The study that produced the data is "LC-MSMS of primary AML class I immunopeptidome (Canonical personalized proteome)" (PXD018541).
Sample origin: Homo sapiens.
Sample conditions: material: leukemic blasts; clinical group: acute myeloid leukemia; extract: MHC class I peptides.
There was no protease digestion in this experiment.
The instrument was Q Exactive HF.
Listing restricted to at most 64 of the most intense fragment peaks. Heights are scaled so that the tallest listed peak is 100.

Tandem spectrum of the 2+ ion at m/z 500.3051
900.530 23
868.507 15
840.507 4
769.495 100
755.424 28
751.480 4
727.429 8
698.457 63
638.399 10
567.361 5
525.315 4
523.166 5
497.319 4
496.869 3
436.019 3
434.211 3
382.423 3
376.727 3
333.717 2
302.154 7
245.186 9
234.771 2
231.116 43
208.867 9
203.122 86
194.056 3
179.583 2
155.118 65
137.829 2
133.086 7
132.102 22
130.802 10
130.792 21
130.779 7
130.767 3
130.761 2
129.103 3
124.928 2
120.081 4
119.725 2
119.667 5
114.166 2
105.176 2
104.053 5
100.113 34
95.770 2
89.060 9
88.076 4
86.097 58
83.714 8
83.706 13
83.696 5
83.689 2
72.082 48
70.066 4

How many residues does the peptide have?
A total of 9 residues.

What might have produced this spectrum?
{"VMAPRTVLL": "99%"}

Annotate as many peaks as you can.
70.066 = immonium P, 72.082 = immonium V, 86.097 = immonium L/I, 104.053 = immonium M, 132.102 = y1, 203.122 = a2, 231.116 = b2, 245.186 = y2, 302.154 = b3, 567.361 = int PRTVL, 698.457 = y6, 727.429 = a7, 751.480 = y7-H2O, 755.424 = b7, 769.495 = y7, 840.507 = a8, 868.507 = b8, 900.530 = y8

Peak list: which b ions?
b2, b3, b7 and b8.

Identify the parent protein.
HLA class I histocompatibility antigen, B alpha chain (HLA-B, P01889), residues 3 to 11.

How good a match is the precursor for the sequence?
The theoretical m/z is 500.3046, which gives an error of +1.0 ppm.

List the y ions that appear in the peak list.
y1, y2, y6, y7 and y8.